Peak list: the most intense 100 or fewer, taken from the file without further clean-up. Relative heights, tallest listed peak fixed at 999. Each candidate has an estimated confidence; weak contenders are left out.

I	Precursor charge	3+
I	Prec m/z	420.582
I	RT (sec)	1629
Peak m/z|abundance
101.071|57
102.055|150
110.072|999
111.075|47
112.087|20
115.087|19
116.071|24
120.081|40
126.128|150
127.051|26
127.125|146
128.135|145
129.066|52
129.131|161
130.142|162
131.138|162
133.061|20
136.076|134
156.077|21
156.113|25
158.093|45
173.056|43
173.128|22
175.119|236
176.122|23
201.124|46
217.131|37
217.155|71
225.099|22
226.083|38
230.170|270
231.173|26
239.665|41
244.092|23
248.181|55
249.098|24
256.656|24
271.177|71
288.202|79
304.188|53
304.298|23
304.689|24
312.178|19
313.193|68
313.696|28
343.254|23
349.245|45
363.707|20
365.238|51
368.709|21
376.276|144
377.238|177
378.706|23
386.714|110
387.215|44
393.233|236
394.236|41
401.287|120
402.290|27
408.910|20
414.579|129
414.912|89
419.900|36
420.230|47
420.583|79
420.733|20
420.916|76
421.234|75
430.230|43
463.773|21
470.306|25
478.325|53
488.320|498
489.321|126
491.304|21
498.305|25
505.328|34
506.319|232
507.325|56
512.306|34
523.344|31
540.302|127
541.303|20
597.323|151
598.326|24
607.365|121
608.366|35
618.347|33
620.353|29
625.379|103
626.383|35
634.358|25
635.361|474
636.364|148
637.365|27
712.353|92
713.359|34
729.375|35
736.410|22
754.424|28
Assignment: [TMT6plex]-YIEHSILR (confidence 0.99)
PTMs: a TMT 6/10/11-plex tag on the N-terminus; Calculated mass: 1258.7237 Da; Share of listed intensity explained: 76%; Backbone bonds with an ion: 7 of 7; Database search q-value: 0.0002; Source protein: Sterile alpha motif domain containing 9 like (Samd9l, A0A8I6AKY8); Protein positions: 172-179; Protein's organism: Rattus norvegicus; Neutral mass: 1258.724 Da
Identified fragments: 110.072 [immonium H], 488.320 [y(4)], 635.361 [b(3)], 230.170 [whole tag], 175.119 [y(1)], 393.233 [b(1)], 506.319 [b(2)], 130.142 [tag reporter], 131.138 [tag reporter], 129.131 [tag reporter], 102.055 [immonium E], 126.128 [tag reporter], 636.364 [b(3) M+1], 127.125 [tag reporter], 128.135 [tag reporter], 136.076 [immonium Y], 414.579 [prec-H2O+++], 489.321 [y(4) M+1], 607.365 [a(3)], 401.287 [y(3)], 386.714 [b(4)++], 625.379 [y(5)], 414.912 [prec-H2O+++ M+1], 288.202 [y(2)], 420.583 [prec+++], 420.916 [prec+++ M+1], 271.177 [y(2)-NH3], 313.193 [y(5)++], 507.325 [b(2) M+1], 304.188 [y(5)-H2O++], 478.325 [a(2)], 365.238 [a(1)], 111.075 [immonium H M+1], 201.124 [internal SI], 158.093 [y(1)-NH3], 387.215 [b(4)++ M+1], 430.230 [b(5)++], 394.236 [b(1) M+1], 626.383 [y(5) M+1], 608.366 [a(3) M+1], 313.696 [y(5)++ M+1], 754.424 [y(6)], 637.365 [b(3) M+2], 402.290 [y(3) M+1], 231.173 [whole tag M+1], 470.306 [y(4)-H2O], 304.689 [y(5)-H2O++ M+1], 176.122 [y(1) M+1], 225.099 [internal HS], 173.128 [internal SI-CO], 736.410 [y(6)-H2O], 368.709 [y(6)-H2O++], 112.087 [immonium R-NH3]

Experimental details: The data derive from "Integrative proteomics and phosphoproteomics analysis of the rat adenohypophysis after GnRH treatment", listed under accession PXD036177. The material is from Rattus norvegicus. For digestion, trypsin was used. Spectra were recorded on Q Exactive HF using HCD fragmentation.